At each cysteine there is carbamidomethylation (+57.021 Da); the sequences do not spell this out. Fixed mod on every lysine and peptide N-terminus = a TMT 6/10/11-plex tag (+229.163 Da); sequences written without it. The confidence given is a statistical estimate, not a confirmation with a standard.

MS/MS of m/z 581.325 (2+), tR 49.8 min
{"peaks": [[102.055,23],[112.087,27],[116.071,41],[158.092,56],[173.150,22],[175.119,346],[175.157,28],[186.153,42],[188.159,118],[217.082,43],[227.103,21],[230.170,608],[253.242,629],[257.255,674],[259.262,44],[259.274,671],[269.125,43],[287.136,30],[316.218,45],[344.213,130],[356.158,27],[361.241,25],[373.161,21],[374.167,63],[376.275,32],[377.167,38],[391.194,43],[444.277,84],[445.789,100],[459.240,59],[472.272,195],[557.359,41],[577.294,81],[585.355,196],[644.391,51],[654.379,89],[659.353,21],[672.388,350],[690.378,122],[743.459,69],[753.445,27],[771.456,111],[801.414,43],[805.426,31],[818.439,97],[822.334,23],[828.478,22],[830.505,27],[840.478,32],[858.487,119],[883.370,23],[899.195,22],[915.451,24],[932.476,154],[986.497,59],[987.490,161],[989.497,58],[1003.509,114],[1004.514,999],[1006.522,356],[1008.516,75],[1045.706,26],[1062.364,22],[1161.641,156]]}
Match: NQLSVSER
Probability correct: 99%
Modified residues: only the fixed ones
Molecular formula: C45[13C]4H85N14[15N]O17
Monoisotopic mass: 1160.6352 Da
Bonds covered: 7 of 7
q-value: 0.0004
Fragment ions: 102.055 is immonium E, 112.087 is immonium R-NH3, 158.092 is y1-NH3, 175.119 is y1, 230.170 is tag ion, 287.136 is y2-NH3, 316.218 is a1, 344.213 is b1, 374.167 is y3-NH3, 391.194 is y3, 444.277 is a2, 472.272 is b2, 557.359 is a3, 577.294 is y5, 585.355 is b3, 644.391 is a4, 654.379 is b4-H2O, 672.388 is b4, 690.378 is y6, 743.459 is a5, 753.445 is b5-H2O, 771.456 is b5, 801.414 is y7-NH3, 818.439 is y7, 840.478 is b6-H2O, 858.487 is b6, 1161.641 is precursor

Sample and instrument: Taxonomy: Mytilus galloprovincialis. Conditions of this sample: run type: fraction series; material: gills; mixed conditions: control, solvent control (acetone) and TDCPP 10 µg/L at 7 and 28 days; extract: high pH reversed-phase peptide fraction; fraction: fraction 3. Digested with trypsin. Acquisition instrument: LTQ Orbitrap Elite.